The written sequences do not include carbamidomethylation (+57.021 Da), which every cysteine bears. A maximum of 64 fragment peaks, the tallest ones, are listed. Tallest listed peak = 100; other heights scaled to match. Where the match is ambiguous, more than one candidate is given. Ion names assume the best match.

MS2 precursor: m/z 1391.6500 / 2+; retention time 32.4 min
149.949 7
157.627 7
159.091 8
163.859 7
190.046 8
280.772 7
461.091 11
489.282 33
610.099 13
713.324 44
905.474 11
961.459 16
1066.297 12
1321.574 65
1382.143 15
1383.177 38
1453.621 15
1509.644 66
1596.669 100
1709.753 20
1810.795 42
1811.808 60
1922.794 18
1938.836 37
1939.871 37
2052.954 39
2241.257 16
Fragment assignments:
489.282 → y4
961.459 → y8
1321.574 → y12
1509.644 → y14
1596.669 → y15
1709.753 → y16
1810.795 → y17
1939.871 → y18
2052.954 → y19
1922.794 → y18-NH3
713.324 → b6-NH3
159.091 → Imm-W
1811.808 → y17+i
Rank 1: QTVSQWLQ[+0.9840]TLSGMSASDELDDSQVR
Estimated confidence: 0.60
Also possible: QTVSQWLQTLSGMSASDELDDSQVR with an M+1 precursor (confidence 0.25); other (confidence 0.15)
Protein match: Vacuolar protein sorting-associated protein 28 homolog (VPS28, Q9UK41)
Protein positions: 178-202
Species: Homo sapiens

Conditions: Source species: Homo sapiens. Recorded for this sample: strain: HEK293T; material: virus-like particles; genotype: GAG-eDHFR bait; treatment: methotrexate-linked reversine. Enzymatic digestion was performed using trypsin. Spectra were acquired by HCD fragmentation.